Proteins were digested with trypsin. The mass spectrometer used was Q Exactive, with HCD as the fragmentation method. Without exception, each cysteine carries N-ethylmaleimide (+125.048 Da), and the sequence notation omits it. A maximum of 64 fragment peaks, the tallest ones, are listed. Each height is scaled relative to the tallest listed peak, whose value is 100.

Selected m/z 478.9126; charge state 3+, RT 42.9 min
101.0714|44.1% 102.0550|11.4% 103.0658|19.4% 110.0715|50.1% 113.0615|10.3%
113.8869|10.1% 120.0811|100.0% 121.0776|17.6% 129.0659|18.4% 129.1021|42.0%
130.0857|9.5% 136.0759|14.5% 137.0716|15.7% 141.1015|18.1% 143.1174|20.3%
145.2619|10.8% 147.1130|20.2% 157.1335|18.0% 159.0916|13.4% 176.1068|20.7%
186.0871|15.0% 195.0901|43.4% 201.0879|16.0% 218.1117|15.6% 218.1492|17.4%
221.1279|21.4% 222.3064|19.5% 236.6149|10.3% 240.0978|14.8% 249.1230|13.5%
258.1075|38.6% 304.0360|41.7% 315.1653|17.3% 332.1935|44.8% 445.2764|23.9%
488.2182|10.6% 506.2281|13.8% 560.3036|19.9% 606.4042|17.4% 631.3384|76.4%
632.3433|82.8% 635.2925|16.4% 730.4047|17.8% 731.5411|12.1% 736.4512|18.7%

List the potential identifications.
FTGAEQAVADINAK
Confidence in the match: 99%
Other candidates: -

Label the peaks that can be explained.
Imm-Q (101.0714), Imm-E (102.0550), Imm-F (120.0811), y1-H2O (129.1021), y1-NH3 (130.0857), y1 (147.1130), y2 (218.1492), a2 (221.1279), internal GAE-H2O (240.0978), b2 (249.1230), internal GAE (258.1075), y3-NH3 (315.1653), y3 (332.1935), y4 (445.2764), b5-H2O (488.2182), b5 (506.2281), y5 (560.3036), y6 (631.3384), y7 (730.4047)

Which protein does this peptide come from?
Leu/Ile/Val-binding protein (livJ, P0AD98), residues 46 to 59; it is shared, with other genes numbering 1.

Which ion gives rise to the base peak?
At m/z 120.0811: Imm-F, corresponding to the immonium ion of phenylalanine.